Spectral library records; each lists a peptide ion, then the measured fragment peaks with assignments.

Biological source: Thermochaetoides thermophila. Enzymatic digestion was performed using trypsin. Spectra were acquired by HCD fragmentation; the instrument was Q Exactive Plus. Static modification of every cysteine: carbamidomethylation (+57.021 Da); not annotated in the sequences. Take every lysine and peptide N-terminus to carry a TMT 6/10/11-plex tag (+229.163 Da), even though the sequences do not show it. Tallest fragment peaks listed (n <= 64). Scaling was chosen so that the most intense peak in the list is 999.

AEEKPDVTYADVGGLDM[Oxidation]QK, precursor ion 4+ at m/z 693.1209
<pre>
110.071	22;
120.080	20;
136.075	88 immonium Y;
143.117	21;
173.469	47;
175.119	23;
182.044	31;
228.134	23 int GGL;
230.170	109 cleaved tag;
248.180	62;
261.159	22;
263.069	39 int DM[Oxidation];
294.189	23 y3-CH4SO^2;
326.188	36 y3^2;
343.160	25 int ADVG;
350.133	27 int YAD;
376.275	300 y1;
383.702	34 y4^2;
458.778	70 b4^2;
487.306	78 y2-NH3;
504.333	244 y2;
530.350	72;
564.817	258 b6^2;
587.370	85 y3-CH4SO;
614.352	114 b7^2;
642.917	58;
650.880	22;
651.369	108 y3;
655.870	125 b8-H2O^2;
658.357	23;
664.876	216 b8^2;
670.364	30;
671.681	23;
672.867	26;
679.015	44;
684.382	30;
685.367	21;
702.397	148 y4-CH4SO;
732.410	53;
737.403	24 b9-H2O^2;
745.904	24;
746.406	122 b9^2;
746.909	128 b9^2 isotope;
766.395	144 y4;
781.926	119 b10^2;
817.441	38;
830.434	24 b11-H2O^2;
838.938	85;
839.439	999 b11^2;
872.506	24 y6-CH4SO;
874.979	27;
888.974	111 b12^2;
908.483	21 b13-H2O^2;
916.538	20;
917.484	177 b13^2;
929.527	58 y7-CH4SO;
936.499	33 y6;
945.493	25;
945.995	282 b14^2;
961.023	22;
988.546	25;
993.521	60 y7;
1002.542	22 b15^2;
1060.049	52 b16^2
</pre>
Probability correct: 99%

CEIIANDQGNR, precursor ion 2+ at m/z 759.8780
<pre>
112.087	41 immonium R-NH3;
149.539	27;
149.546	52;
149.552	76;
149.560	93;
149.566	48;
149.573	29;
151.291	22;
158.092	42 y1-NH3;
173.470	44;
175.118	184 y1;
176.160	38;
188.159	32;
230.170	315 cleaved tag;
248.180	32;
255.108	40;
272.134	77 y2-NH3;
301.113	31 int AND;
312.129	33;
329.156	50 y3-NH3;
346.182	48 y3;
362.205	116 a1;
390.200	228 b1;
423.161	21;
456.230	87 y4-H2O;
457.212	95 y4-NH3;
474.241	999 y4;
491.248	121 a2;
519.242	475 b2;
572.245	25 y5-NH3;
589.268	47 y5;
604.331	97 a3;
632.326	501 b3;
634.324	37;
686.285	48 y6-NH3;
697.406	24;
703.311	76 y6;
714.376	41;
717.413	56 a4;
728.415	95;
738.868	24;
739.371	27;
742.856	25;
745.411	498 b4;
750.874	151 precursor-H2O^2;
751.367	355 precursor-NH3^2;
757.324	38 y7-NH3;
774.347	221 y7;
816.447	256 b5;
887.431	270 y8;
930.490	111 b6;
1000.515	237 y9;
1028.493	52 b7-NH3;
1045.516	634 b7;
1111.549	24 y10-H2O;
1129.558	196 y10;
1173.570	61 b8;
1230.603	37 b9;
1272.569	24;
1289.588	151;
1343.603	68;
1344.606	121;
1360.624	195;
1361.623	720
</pre>
Probability correct: 99%

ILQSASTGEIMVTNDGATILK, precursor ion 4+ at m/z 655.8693
<pre>
110.071	89;
120.080	127;
159.091	147;
173.460	104;
173.469	639;
183.149	82;
215.138	92;
230.170	175 cleaved tag;
234.641	77;
248.179	217;
325.712	189;
368.220	125;
376.274	999 y1;
457.227	71;
468.275	450;
485.280	71;
489.358	923 y2;
505.317	362;
507.799	69;
515.754	136;
524.758	101;
551.273	339;
559.843	88;
584.395	95 b3;
588.427	188;
602.442	185 y3;
610.374	76;
634.359	488;
640.718	544;
650.044	80;
699.406	90;
703.489	203 y4;
709.444	123;
735.423	77;
742.459	167 b5;
743.924	109 y12-H2O^2;
747.443	521;
761.386	132;
788.394	164;
794.455	81;
801.462	90;
802.465	110;
829.502	67 b6;
836.972	72;
837.477	193;
846.513	150;
857.418	103;
875.428	148;
893.515	117;
901.444	254;
917.548	74;
919.469	80;
930.542	68 b7;
942.042	90;
947.465	102;
970.550	174;
971.051	249;
1030.495	106;
1048.509	76;
1116.605	280 b9;
1119.552	176;
1151.532	72;
1229.690	95 b10;
1280.577	102
</pre>
Probability correct: 99%

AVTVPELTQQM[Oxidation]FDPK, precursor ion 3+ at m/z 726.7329
<pre>
110.071	30;
120.080	35 immonium F;
133.086	90;
136.075	26;
159.091	24;
173.469	75;
175.096	34;
175.118	23;
177.112	31;
199.107	29 int PE-CO;
227.102	81 int PE;
230.113	36 int TQ;
230.170	133 cleaved tag;
248.180	91;
257.124	36 int QQ;
259.074	35;
276.100	23 int QM[Oxidation];
301.206	31 b1;
340.185	30 int PEL;
376.275	111 y1;
377.237	29;
387.131	25;
400.274	74 b2;
423.220	52;
472.324	39;
473.327	999 y2;
496.756	30 y6-H2O^2;
501.322	167 b3;
520.815	25;
556.364	30;
569.291	24 int PELTQ;
572.397	57 a4;
582.380	89 b4-H2O;
588.355	112 y3;
598.335	24;
600.391	562 b4;
607.814	27;
630.591	23;
662.406	235;
690.390	29;
697.348	25 int PELTQQ;
702.871	52;
735.423	145 y4;
749.430	35;
752.403	24;
770.394	43;
770.897	62;
798.498	26;
818.461	64 y5-CH4SO;
826.486	330 b6;
864.440	28 y5-H2O;
878.468	23;
882.458	74 y5;
911.576	24 a7;
929.494	29;
935.507	23;
939.570	148 b7;
943.016	40;
946.520	33 y6-CH4SO;
993.486	25 y6-NH3;
1010.518	28 y6;
1022.610	33 b8-H2O;
1040.622	85 b8;
1169.682	25
</pre>
Probability correct: 99%

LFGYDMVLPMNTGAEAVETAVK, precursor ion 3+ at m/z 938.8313
<pre>
104.053	23 immonium M;
153.101	18;
173.462	36;
173.471	56;
201.086	22 int AE;
201.105	39 int PM-CO;
216.097	36 int NT;
229.100	46 int PM;
230.170	59 cleaved tag;
343.142	119 int PMN;
343.253	32 b1;
376.274	363 y1;
426.179	28;
444.189	60 int PMNT;
475.343	410 y2;
483.202	27;
490.321	37 b2;
501.211	25 int PMNTG;
528.274	20;
528.776	23;
544.248	20;
546.379	229 y3;
547.340	22 b3;
554.238	20;
555.221	50;
572.247	46 int PMNTGA;
584.817	17;
647.427	309 y4;
683.278	35;
684.264	64;
701.291	79;
710.409	28 b4;
754.322	22;
755.303	69;
758.459	62 y5-H2O;
772.327	61;
775.465	22;
776.470	408 y5;
806.413	29;
814.376	20;
815.425	17 y14-NH3^2;
823.933	20 y14^2;
824.434	37 y14^2 isotope;
825.433	342 b5;
871.393	25;
875.538	238 y6;
928.476	18 a6;
946.575	190 y7;
955.472	18;
956.473	421 b6;
1027.546	65 a7;
1054.540	42;
1055.541	609 b7;
1075.616	105 y8;
1140.628	41 a8;
1146.657	34 y9;
1167.620	36;
1168.624	999 b8;
1203.676	98 y10;
1304.721	34 y11;
1396.715	69 b10;
1418.758	21 y12;
1510.751	25 b11;
1646.849	30 y14
</pre>
Probability correct: 99%